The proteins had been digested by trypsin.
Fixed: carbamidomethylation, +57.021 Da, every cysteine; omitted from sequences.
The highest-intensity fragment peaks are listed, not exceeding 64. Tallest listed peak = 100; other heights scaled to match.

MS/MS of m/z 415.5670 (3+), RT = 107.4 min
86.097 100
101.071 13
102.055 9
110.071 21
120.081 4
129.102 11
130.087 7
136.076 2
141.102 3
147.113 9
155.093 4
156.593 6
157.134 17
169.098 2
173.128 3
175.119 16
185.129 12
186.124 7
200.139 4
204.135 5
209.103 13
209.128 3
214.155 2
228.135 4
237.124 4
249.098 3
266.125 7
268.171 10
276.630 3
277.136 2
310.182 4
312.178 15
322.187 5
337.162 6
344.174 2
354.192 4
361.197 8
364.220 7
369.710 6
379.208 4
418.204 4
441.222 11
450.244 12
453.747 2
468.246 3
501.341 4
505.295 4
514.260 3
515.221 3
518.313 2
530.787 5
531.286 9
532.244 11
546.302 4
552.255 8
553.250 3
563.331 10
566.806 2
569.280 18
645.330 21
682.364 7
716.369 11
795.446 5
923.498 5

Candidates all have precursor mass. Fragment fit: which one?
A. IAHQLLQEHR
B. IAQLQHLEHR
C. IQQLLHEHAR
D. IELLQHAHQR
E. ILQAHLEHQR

A, which is IAHQLLQEHR.

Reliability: 99%
Identified fragments:
ion	m/z
Imm-L/I	86.097
Imm-Q	101.071
Imm-E	102.055
Imm-H	110.071
y2++	156.593
a2	157.134
y1	175.119
b2	185.129
int AH	209.103
int HQ	266.125
y4-NH3++	276.630
y2	312.178
b3	322.187
int AHQ	337.162
y8+++	354.192
int HQL	379.208
y3	441.222
b4	450.244
y7-NH3++	453.747
y8++	530.787
b5-NH3	546.302
y4-NH3	552.255
b5	563.331
y4	569.280
y5	682.364
y6	795.446
y7	923.498